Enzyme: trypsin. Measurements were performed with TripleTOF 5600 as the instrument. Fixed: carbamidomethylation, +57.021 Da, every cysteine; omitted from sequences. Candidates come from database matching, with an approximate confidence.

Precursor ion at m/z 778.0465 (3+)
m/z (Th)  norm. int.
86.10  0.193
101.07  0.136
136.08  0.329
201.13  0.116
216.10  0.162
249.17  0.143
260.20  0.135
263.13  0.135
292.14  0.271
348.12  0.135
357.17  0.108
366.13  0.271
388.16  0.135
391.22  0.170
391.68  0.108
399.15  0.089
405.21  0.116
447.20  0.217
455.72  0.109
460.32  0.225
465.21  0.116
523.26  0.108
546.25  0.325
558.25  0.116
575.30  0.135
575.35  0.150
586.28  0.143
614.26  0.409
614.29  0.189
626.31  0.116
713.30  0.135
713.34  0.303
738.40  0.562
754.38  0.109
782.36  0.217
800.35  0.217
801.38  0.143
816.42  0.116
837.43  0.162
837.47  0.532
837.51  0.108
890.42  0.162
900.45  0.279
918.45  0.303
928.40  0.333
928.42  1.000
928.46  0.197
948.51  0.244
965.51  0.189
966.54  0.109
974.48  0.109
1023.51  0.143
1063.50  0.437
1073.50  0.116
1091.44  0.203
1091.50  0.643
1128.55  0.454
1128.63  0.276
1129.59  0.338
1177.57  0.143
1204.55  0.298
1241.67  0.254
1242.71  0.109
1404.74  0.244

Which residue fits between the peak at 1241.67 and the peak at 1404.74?
Spacing 163.07 -> tyrosine (Y), residue mass 163.06.

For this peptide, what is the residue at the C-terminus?
The residue is lysine (K).

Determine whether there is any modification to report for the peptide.
No modification to report.

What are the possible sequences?
CRAPEVSQYIYQVYDSILK
Assignment confidence: 99%

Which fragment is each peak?
86.10  imm. L/I
260.20  y2
357.17  b6^2+
366.13  internal YDS
391.68  b7-18^2+
405.21  internal QYI
460.32  y4
546.25  b9^2+
614.26  b5
713.34  b6
738.40  y6
782.36  b7-18
837.47  y7
928.42  b8
948.51  y8-17
965.51  y8
1063.50  a9
1073.50  b9-18
1091.50  b9
1204.55  b10
1241.67  y10
1404.74  y11

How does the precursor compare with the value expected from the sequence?
Compared with the calculated m/z (778.0596), the error amounts to -16.8 ppm.

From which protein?
AP-2 complex subunit beta (AP2B1, P63010), residues 918 to 936.

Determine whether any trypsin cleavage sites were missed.
Uncut after R2; total 1.

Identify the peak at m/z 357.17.
m/z 357.17 is assigned as b6^2+, that is, the first 6 residues (CRAPEV), charge 2+.